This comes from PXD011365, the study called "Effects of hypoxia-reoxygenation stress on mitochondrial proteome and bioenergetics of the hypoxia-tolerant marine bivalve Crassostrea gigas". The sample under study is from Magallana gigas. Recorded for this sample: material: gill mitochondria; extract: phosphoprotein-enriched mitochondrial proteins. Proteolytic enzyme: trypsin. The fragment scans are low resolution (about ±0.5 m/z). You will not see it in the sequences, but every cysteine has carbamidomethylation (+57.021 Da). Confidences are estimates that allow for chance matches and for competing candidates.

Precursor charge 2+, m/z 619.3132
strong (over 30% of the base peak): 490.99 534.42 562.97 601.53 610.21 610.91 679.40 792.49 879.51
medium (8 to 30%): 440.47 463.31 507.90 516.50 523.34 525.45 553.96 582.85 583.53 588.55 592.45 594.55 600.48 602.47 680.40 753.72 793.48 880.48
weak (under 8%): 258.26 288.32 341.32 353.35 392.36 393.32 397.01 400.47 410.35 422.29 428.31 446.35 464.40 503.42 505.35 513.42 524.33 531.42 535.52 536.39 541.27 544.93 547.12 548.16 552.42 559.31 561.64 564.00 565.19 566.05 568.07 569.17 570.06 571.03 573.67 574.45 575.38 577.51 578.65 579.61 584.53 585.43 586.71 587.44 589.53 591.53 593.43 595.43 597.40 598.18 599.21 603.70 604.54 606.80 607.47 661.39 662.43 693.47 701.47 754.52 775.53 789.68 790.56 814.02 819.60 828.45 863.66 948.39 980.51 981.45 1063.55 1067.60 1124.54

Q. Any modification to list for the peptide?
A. No, none to report.

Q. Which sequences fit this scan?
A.
#1 IGSTSISECKR (confidence 0.99)

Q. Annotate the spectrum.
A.
  463.31 y3
  592.45 y4
  679.40 y5
  792.49 y6
  879.51 y7
  440.47 y7²⁺
  980.51 y8
  490.99 y8²⁺
  1067.60 y9
  534.42 y9²⁺
  1124.54 y10
  562.97 y10²⁺
  258.26 b3
  559.31 b6
  1063.55 b10
  661.39 y5-H2O
  525.45 y9-H2O²⁺
  553.96 y10-H2O²⁺
  341.32 b4-H2O
  428.31 b5-H2O
  541.27 b6-H2O
  610.21 parent-H2O²⁺
  464.40 y3+i
  593.43 y4+i
  680.40 y5+i
  793.48 y6+i
  880.48 y7+i
  981.45 y8+i

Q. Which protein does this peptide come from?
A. Signal peptide, CUB and EGF-like domain-containing protein 1 (CGI_10004590, K1PHT2), residues 1184 to 1194.